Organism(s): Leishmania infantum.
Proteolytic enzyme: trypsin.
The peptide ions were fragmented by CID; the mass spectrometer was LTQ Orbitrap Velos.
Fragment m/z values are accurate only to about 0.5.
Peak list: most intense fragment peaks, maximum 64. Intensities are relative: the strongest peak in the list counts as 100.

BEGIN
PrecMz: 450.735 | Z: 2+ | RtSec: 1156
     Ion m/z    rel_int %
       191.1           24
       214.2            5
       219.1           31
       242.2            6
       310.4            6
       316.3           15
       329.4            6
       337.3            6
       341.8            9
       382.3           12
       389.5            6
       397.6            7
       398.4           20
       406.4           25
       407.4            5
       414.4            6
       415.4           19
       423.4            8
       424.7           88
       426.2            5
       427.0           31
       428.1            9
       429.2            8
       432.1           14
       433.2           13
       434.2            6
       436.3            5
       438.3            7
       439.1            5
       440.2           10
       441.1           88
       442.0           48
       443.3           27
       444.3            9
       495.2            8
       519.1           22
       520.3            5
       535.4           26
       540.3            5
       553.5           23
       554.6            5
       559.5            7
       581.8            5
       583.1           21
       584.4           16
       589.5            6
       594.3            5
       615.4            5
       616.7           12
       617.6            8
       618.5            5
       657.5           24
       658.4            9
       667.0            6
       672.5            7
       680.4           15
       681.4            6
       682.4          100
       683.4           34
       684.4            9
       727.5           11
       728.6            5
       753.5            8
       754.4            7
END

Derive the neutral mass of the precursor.
899.455 Da. Working: subtract the proton mass 1.00728 from the m/z, then multiply by 2.

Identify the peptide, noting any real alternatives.
FAYLVC[Carbamidomethyl]K
Estimated probability: 99%

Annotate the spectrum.
  406.4 y3 +VC[Carbamidomethyl]K
  682.4 y5 +YL
  341.8 y5^2
  753.5 y6 +A
  219.1 b2 +FA
  382.3 b3 +Y
  495.2 b4 +L
  594.3 b5 +V
  191.1 a2
  407.4 y3 iso1
  683.4 y5 iso1

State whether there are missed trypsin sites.
None.

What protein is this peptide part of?
Putative 40S ribosomal protein S18 (LINJ_36_0990, A4ICP1), residues 54 to 60; the same sequence is also encoded elsewhere (other genes: 1).